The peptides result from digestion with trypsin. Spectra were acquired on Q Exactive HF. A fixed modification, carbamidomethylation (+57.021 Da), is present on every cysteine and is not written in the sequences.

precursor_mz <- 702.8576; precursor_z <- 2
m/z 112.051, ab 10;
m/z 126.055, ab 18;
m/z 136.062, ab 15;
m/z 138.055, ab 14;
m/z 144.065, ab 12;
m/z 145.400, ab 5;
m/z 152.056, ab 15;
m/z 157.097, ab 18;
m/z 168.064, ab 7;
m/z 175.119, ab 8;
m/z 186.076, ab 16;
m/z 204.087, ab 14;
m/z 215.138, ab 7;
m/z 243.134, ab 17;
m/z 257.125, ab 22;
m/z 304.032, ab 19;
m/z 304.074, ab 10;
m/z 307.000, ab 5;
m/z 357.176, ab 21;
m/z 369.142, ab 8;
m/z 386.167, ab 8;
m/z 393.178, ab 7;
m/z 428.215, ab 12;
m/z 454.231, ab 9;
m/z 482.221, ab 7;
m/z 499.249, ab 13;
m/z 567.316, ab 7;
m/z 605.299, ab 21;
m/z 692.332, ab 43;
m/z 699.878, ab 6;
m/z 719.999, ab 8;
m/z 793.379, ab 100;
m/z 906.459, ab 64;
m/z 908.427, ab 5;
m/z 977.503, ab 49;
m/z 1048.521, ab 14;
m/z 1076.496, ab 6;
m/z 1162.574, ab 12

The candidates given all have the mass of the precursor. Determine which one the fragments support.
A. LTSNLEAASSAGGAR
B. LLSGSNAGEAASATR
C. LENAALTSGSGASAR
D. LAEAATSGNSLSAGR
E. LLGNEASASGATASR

It's C: LENAALTSGSGASAR. How many b and y ions does each candidate match? 3 for A, 1 for B, 11 for C, 1 for D and 1 for E.

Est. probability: 99%
Peaks accounted for: 175.119 = y1+ | 605.299 = y7+ | 692.332 = y8+ | 793.379 = y9+ | 906.459 = y10+ | 977.503 = y11+ | 1162.574 = y13+ | 243.134 = b2+ | 357.176 = b3+ | 428.215 = b4+ | 499.249 = b5+ | 482.221 = b5-NH3+ | 215.138 = a2+ | 257.125 = NAA internal | 386.167 = ENAA internal